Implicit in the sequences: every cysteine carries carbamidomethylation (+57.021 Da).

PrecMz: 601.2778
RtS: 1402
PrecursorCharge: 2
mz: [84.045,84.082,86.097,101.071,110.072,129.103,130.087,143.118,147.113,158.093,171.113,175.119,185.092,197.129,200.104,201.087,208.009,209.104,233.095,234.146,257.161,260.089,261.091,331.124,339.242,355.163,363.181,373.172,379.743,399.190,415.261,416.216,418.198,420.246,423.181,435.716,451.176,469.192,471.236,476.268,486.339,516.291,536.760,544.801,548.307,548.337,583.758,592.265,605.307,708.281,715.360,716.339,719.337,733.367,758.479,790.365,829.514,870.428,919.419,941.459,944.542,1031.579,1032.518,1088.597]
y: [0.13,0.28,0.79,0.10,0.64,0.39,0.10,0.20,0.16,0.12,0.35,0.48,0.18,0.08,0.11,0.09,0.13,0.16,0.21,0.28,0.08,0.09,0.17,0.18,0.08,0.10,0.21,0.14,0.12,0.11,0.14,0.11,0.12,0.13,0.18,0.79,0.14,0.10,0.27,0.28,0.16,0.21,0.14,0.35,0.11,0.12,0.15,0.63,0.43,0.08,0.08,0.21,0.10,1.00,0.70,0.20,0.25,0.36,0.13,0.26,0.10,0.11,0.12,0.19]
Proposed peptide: EMAHQEIGMR - confident
Molecular formula: C48H80N16O16S2; Calculated monoisotopic mass: 1200.5380 Da; Precursor error: +2.6 ppm; Cleavages seen: 8 of 9; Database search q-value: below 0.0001; Residues the ladder does not order: G8-M9
Annotation:
84.045 → imm. E-H2O
86.097 → imm. L/I
101.071 → imm. Q
110.072 → imm. H
143.118 → int IG-CO
158.093 → y1-NH3
171.113 → int IG
175.119 → y1
209.104 → int AH
233.095 → a2
261.091 → b2
363.181 → y3
435.716 → y7 2+
451.176 → b4-H2O
469.192 → b4
471.236 → y8 2+
476.268 → y4
536.760 → y9 2+
592.265 → prec-H2O 2+
605.307 → y5
708.281 → b6-H2O
715.360 → y6-H2O
716.339 → y6-NH3
733.367 → y6
870.428 → y7
941.459 → y8

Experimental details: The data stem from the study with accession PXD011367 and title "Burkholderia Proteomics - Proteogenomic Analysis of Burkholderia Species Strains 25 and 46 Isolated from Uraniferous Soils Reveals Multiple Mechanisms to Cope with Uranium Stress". Taxonomy: Burkholderia sp. H5.7(2011). Experimental condition: strain: SRS-46; genome: SAMN08567954; material: cells; treatment: uranyl nitrate; dose: 1000 µM uranium; time: 1 day; medium: 4 M medium with 0.04% yeast extract. Proteins were subjected to digestion with trypsin. The measurements were made on Q Exactive.